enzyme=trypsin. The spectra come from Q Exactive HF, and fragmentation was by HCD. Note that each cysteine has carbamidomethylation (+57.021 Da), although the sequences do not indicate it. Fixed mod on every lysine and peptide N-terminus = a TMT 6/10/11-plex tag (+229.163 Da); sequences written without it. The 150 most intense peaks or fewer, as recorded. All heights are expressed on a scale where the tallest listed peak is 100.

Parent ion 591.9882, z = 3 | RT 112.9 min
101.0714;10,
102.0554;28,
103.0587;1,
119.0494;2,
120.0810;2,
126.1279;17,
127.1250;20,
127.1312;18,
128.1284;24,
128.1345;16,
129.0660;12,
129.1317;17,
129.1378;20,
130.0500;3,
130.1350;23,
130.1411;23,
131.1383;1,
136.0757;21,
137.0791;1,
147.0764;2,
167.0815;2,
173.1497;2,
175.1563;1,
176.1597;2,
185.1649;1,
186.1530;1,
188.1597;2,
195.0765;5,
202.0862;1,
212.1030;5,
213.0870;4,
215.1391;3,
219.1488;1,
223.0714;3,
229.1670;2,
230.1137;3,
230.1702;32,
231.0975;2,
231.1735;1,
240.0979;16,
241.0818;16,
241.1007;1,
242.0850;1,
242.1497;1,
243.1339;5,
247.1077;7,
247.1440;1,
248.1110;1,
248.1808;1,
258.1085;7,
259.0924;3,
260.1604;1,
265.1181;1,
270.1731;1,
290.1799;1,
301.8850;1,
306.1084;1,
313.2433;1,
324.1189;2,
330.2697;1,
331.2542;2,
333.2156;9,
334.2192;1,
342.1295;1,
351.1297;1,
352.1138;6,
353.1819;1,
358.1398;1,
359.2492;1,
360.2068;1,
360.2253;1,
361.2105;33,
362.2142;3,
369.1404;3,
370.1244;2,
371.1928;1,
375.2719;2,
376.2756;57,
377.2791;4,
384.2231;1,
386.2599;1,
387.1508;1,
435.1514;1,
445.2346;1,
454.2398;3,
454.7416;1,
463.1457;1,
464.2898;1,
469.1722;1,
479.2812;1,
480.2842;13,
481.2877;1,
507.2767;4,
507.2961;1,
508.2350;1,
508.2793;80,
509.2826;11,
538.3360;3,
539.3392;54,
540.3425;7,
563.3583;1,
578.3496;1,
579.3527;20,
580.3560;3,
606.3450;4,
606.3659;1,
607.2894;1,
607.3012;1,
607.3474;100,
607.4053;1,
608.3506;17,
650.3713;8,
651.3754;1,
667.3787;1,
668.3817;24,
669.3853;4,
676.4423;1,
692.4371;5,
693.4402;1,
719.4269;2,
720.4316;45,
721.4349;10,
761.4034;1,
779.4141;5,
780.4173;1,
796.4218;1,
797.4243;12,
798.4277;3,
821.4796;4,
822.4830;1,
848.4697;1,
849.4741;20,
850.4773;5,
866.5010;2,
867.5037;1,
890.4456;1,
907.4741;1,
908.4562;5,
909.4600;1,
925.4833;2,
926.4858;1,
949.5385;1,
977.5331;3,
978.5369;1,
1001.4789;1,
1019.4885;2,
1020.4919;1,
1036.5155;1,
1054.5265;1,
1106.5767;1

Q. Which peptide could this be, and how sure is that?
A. MFVLEQEEYK - 0.99

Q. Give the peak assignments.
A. 101.0714 (imm(Q)), 102.0554 (imm(E)), 103.0587 (imm(E) M+1), 120.0810 (imm(F)), 126.1279 (reporter ion), 127.1250 (reporter ion), 127.1312 (reporter ion), 128.1284 (reporter ion), 128.1345 (reporter ion), 129.1317 (reporter ion), 129.1378 (reporter ion), 130.1350 (reporter ion), 130.1411 (reporter ion), 131.1383 (reporter ion), 136.0757 (imm(Y)), 137.0791 (imm(Y) M+1), 215.1391 (LE-CO internal), 219.1488 (FV-CO internal), 230.1137 (EQ-CO internal), 230.1702 (tag ion), 231.0975 (EE-CO internal), 231.1735 (tag ion M+1), 240.0979 (EQ-H2O internal), 241.0818 (EE-H2O internal), 241.1007 (EQ-H2O internal M+1), 242.0850 (EE-H2O internal M+1), 243.1339 (LE internal), 247.1440 (FV internal), 258.1085 (EQ internal), 259.0924 (EE internal), 270.1731 (y2^2+), 333.2156 (a1), 334.2192 (a1 M+1), 353.1819 (LEQ-H2O internal), 359.2492 (y1-NH3), 360.2253 (FVL internal), 361.2105 (b1), 362.2142 (b1 M+1), 369.1404 (EQE-H2O internal), 371.1928 (LEQ internal), 376.2756 (y1), 377.2791 (y1 M+1), 387.1508 (EQE internal), 454.2398 (y5-H2O^2+), 454.7416 (y5-H2O^2+ M+1), 480.2842 (a2), 481.2877 (a2 M+1), 508.2793 (b2), 509.2826 (b2 M+1), 539.3392 (y2), 540.3425 (y2 M+1), 579.3527 (a3), 580.3560 (a3 M+1), 607.3474 (b3), 608.3506 (b3 M+1), 650.3713 (y3-H2O), 651.3754 (y3-H2O M+1), 668.3817 (y3), 669.3853 (y3 M+1), 692.4371 (a4), 693.4402 (a4 M+1), 720.4316 (b4), 721.4349 (b4 M+1), 779.4141 (y4-H2O), 780.4173 (y4-H2O M+1), 797.4243 (y4), 798.4277 (y4 M+1), 821.4796 (a5), 822.4830 (a5 M+1), 849.4741 (b5), 850.4773 (b5 M+1), 907.4741 (y5-H2O), 908.4562 (y5-NH3), 909.4600 (y5-NH3 M+1), 925.4833 (y5), 926.4858 (y5 M+1), 949.5385 (a6), 977.5331 (b6), 978.5369 (b6 M+1), 1036.5155 (y6-H2O), 1054.5265 (y6), 1106.5767 (b7)

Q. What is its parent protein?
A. Myosin-2 (Myh2, G3UW82), residues 496 to 505 (not unique: other genes encoding it, 8).